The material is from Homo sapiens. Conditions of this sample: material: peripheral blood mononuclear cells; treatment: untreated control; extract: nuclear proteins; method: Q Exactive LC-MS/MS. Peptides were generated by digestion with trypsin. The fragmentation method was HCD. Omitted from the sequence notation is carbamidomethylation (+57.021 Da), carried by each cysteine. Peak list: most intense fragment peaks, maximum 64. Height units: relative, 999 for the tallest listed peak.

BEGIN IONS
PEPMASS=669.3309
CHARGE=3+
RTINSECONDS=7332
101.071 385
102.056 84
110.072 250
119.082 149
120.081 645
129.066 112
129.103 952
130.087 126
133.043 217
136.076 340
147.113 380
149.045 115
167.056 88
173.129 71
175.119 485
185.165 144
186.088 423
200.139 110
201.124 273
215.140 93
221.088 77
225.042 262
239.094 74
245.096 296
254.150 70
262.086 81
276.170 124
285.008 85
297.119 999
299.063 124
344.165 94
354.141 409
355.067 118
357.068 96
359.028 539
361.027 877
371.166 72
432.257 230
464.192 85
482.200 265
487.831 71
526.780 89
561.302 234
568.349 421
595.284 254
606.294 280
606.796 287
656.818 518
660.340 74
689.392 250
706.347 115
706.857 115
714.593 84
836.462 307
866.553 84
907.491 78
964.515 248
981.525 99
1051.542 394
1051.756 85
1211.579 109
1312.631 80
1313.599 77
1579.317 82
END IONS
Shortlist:
1. [Gln->pyro-Glu]-QGQGQLVTCSGAFKEGSLR | near certain
Molecular formula: C84H136N26O29S
Theoretical neutral mass: 2004.9687 Da
Mass error: +1.1 ppm
Matched intensity: 55%
Protein match: DNA damage-binding protein 1 (DDB1, Q16531)
Location: 370-388
Stretches of unproven order: Q1-Q3, G16-L18
Ion assignments: 297.119 is b3; 120.081 is F immonium; 656.818 is y12²⁺; 175.119 is y1; 186.088 is int. GQ; 354.141 is b4; 1051.542 is y10; 101.071 is Q immonium; 836.462 is y7; 606.796 is y11²⁺+i; 606.294 is y11²⁺; 201.124 is int. VT; 482.200 is b5; 595.284 is b6; 689.392 is y6; 964.515 is y9; 561.302 is y5; 432.257 is y4; 133.043 is C(cam) immonium; 276.170 is int. FK; 706.347 is y13²⁺; 129.066 is int. GA; 1211.579 is y11; 464.192 is b5-H2O; 102.056 is E immonium; 262.086 is int. TC; 1312.631 is y12; 907.491 is y8; 371.166 is int. GQGQ; 173.129 is int. VT-CO